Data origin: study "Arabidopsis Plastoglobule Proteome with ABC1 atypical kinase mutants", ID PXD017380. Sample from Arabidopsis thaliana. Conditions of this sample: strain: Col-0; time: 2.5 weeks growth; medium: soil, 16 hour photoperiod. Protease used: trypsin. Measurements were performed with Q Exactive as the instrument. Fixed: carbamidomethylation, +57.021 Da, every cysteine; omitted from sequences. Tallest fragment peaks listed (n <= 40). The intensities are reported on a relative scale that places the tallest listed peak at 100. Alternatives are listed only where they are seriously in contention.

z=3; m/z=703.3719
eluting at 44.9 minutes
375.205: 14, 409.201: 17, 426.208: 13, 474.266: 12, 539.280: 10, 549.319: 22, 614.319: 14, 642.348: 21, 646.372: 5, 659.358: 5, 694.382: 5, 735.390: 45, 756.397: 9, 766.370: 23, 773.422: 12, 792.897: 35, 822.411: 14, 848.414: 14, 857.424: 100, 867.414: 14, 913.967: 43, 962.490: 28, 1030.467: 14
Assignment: LAPIEDWADLWRPELAGR
Est. probability: 90%
Next best: nothing close
Formula: C97H146N26O27; Monoisotopic mass: 2107.0851 Da; Intensity explained: 59%; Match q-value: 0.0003; Order not fixed by the main ion series: L1-A2, W7-D9, L10-R18
Annotation: y9++ at 549.32; y12++ at 735.39; y13++ at 792.90; y14-H2O++ at 848.41; y14++ at 857.42; y15++ at 913.97; y16++ at 962.49